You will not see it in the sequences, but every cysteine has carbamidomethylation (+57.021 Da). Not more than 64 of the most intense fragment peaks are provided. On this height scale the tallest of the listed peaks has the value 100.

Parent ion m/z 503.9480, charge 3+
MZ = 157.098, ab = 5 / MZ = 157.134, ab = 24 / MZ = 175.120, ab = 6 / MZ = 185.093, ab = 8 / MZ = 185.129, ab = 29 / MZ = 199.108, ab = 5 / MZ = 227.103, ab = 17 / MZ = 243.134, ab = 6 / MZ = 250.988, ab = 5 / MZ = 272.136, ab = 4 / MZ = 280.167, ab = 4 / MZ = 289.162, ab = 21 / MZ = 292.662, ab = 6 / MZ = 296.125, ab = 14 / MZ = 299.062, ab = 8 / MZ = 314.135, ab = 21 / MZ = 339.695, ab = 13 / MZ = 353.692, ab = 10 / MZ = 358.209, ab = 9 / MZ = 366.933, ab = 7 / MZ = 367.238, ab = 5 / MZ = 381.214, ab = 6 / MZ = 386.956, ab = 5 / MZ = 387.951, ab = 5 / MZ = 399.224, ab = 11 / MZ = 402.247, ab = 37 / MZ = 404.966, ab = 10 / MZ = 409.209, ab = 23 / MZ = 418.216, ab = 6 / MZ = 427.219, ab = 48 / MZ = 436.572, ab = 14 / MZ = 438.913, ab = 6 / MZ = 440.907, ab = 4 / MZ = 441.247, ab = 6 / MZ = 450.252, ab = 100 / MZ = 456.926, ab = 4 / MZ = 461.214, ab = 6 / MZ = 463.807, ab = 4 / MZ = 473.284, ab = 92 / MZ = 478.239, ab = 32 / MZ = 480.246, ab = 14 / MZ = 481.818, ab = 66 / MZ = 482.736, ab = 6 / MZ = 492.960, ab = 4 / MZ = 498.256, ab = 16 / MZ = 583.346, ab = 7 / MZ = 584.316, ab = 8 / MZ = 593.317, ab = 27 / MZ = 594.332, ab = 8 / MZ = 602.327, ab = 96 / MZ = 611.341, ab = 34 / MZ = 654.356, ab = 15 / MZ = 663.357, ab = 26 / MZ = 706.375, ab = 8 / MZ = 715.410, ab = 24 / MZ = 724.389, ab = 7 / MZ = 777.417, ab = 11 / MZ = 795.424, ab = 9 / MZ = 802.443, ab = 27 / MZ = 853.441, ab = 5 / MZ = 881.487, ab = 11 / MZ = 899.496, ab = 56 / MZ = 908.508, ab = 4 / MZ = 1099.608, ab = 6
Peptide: IAPESIPSLEALNR [near certain]
Modified residues: none | Elemental formula: C66H112N18O22 | Calculated mass: 1508.8199 Da | Intensity explained: 72% | Bonds covered: 11 of 13 | Neutral mass: 1508.822 Da | Order taken from the database: I1-A2, P3-E4
Ion assignments:
175.120  y1
289.162  y2
402.247  y3
473.284  y4
602.327  y5
715.410  y6
358.209  y6++
802.443  y7
899.496  y8
450.252  y8++
1099.608  y10
663.357  y12++
185.129  b2
498.256  b5
611.341  b6
795.424  b8
908.508  b9
272.136  y2-NH3
584.316  y5-H2O
292.662  y5-H2O++
881.487  y8-H2O
441.247  y8-H2O++
654.356  y12-H2O++
480.246  b5-H2O
777.417  b8-H2O
157.134  a2
583.346  a6
157.098  int(PS-CO)
185.093  int(PS)
199.108  int(PE-CO)
227.103  int(PE)
243.134  int(LE)
296.125  int(PES-H2O)
314.135  int(PES)
427.219  int(PESI)

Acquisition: Biological source: Homo sapiens. Tandem mass spectra were obtained by HCD.